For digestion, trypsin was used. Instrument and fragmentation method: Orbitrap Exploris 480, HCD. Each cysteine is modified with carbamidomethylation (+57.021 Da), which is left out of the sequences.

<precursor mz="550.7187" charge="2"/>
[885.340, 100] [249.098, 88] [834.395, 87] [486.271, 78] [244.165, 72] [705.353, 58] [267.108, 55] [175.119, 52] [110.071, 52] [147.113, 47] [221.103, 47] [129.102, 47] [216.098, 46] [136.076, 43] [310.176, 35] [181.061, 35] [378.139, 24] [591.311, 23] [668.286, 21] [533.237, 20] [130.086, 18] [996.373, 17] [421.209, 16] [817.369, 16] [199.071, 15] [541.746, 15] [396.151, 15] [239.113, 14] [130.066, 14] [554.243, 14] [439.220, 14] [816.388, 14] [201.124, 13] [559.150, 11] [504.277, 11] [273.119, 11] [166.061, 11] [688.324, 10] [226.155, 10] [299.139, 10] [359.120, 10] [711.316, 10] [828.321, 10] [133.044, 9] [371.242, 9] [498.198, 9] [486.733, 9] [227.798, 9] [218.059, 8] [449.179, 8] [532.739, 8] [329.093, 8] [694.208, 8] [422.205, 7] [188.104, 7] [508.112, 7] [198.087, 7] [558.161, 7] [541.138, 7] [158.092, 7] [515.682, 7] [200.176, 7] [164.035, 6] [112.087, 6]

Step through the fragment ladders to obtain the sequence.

Since the precursor at m/z 550.7187 has charge 2+, its neutral mass is 1099.423 Da.

In the y series, reading runs from the C-terminus and begins at water plus a proton (19.018):
y1 147.113: +128.095 = K
y2 310.176: +163.063 = Y
y3 439.220: +129.044 = E
y4 554.243: +115.023 = D
y5 668.286: +114.043 = N
y6 828.321: +160.035 = C(+57.02)
y7 885.340: +57.019 = G
From the last y ion up to MH+: 215.09 = a gap (could be N + T, or Q + S, in either order)

b ladder from the N-terminus, baseline proton = 1.007:
b2 216.098: +215.091 = a gap (could be N + T, or Q + S, in either order)
b3 273.119: +57.021 = G

What the steps support is <215.091>GCNDEYK; they leave the rest open.

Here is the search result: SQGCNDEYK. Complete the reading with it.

SQ accounts for the 215.091 gap (calc. 215.091).
Its calculated mass is 1099.424 Da, and the precursor gives 1099.423.

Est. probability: 0.99
Peak labels:
ion	m/z
y1-H2O	129.10
y1-NH3	130.09
imm C(cam)	133.04
imm Y	136.08
y1	147.11
a2	188.10
b2-H2O	198.09
b2-NH3	199.07
b2	216.10
b3	273.12
y2	310.18
internal NDE	359.12
y3-H2O	421.21
y3	439.22
y8-H2O++	498.20
y4	554.24
y5	668.29
y6	828.32
y7	885.34
y8-NH3	996.37